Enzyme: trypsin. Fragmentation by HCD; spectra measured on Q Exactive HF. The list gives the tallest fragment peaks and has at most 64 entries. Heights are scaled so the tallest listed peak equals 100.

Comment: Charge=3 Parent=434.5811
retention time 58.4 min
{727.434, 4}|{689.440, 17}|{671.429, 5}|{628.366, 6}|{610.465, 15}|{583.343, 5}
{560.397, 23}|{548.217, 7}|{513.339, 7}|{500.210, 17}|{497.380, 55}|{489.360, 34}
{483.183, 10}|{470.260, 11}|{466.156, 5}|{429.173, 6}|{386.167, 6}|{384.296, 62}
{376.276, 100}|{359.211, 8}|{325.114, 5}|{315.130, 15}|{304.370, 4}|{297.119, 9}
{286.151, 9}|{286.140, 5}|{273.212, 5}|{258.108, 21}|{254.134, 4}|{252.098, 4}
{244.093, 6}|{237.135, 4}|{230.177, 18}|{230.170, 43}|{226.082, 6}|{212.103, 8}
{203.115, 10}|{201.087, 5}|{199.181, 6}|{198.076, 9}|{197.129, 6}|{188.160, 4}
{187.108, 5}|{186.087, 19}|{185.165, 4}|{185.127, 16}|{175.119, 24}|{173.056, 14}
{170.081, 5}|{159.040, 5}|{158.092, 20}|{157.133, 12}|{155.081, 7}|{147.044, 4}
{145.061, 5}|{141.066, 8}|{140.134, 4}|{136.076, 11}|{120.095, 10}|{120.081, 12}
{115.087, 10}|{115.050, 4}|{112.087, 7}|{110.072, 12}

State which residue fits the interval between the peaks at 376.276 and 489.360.
A residue mass of 113.084, that of leucine or isoleucine (L/I), matches the observed gap of 113.084.

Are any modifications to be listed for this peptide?
Yes, it is modified: a TMT 6/10/11-plex tag on K10.

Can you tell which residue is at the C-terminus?
The residue is lysine (K).

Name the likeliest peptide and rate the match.
NAENAIEALK[TMT6plex], probability 99%

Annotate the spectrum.
  376.276 y_1
  489.360 y_2
  560.397 y_3
  689.440 y_4
  186.087 b_2
  315.130 b_3
  429.173 b_4
  500.210 b_5
  671.429 y_4-H2O
  297.119 b_3-H2O
  483.183 b_5-NH3
  158.092 a_2
  386.167 internal-AENA
  230.170 cleaved tag